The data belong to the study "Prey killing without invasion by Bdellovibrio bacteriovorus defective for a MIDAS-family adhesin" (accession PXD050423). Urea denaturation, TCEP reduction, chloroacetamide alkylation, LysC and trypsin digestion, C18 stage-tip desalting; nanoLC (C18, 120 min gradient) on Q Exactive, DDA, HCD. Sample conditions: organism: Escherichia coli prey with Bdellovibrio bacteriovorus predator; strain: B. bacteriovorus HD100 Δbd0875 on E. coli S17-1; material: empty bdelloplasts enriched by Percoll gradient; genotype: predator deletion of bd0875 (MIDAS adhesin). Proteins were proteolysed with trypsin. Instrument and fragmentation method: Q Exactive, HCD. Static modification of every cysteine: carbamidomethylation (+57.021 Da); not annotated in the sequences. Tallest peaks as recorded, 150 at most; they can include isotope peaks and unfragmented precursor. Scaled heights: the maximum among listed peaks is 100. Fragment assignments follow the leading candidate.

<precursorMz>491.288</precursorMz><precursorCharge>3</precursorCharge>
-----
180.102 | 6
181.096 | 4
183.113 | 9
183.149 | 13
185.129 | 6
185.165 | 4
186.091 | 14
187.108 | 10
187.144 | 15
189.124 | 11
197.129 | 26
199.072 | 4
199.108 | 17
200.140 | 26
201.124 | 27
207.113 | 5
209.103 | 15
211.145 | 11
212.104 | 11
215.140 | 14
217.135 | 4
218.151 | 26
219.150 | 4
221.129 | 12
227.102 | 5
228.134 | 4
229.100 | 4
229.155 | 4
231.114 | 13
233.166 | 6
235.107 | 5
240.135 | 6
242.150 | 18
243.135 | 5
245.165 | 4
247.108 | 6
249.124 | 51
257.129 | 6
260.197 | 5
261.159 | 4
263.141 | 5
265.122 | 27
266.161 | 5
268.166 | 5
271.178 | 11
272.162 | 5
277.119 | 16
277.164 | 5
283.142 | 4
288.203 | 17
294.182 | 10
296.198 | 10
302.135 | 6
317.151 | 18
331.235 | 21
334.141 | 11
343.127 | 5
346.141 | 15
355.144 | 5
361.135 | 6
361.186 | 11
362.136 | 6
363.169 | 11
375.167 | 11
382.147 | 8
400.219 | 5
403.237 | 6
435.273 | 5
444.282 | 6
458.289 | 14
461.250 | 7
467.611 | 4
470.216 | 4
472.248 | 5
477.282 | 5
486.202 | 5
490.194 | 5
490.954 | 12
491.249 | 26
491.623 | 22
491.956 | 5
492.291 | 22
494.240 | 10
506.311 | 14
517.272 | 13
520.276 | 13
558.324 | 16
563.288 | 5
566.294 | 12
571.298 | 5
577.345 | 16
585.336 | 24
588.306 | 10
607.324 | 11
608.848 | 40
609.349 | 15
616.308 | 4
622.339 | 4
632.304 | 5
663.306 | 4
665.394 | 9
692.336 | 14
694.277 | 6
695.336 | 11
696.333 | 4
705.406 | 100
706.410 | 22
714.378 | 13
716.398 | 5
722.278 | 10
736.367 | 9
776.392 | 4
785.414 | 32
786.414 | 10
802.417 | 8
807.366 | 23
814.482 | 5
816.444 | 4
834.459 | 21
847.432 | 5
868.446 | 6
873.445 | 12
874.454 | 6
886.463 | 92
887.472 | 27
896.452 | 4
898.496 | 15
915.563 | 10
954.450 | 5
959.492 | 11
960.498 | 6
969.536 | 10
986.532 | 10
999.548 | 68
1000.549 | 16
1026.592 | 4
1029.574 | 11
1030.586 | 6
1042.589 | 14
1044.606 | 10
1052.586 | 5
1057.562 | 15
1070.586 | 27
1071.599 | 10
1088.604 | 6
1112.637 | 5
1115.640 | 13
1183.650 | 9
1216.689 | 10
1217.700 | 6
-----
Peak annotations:
608.848  y11^2
201.124  y2-NH3
218.151  y2
200.140  y2-H2O
331.235  y3
558.324  y10^2
609.349  y11^2+i
458.289  y8^2
1115.640  y10
1216.689  y11
1044.606  y9
915.563  y8
665.394  y12^2
1217.700  y11+i
1026.592  b10
467.611  y13^3
ID: AAITAEIRLSDLAK
Est. probability: 90%
PTMs: none
Elemental formula: C64H114N18O21
Calculated monoisotopic mass: 1470.8406 Da
Cleavages seen: 9 of 13
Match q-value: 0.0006
Neutral mass: 1470.842 Da
Order taken from the database: I7-S10, A13-K14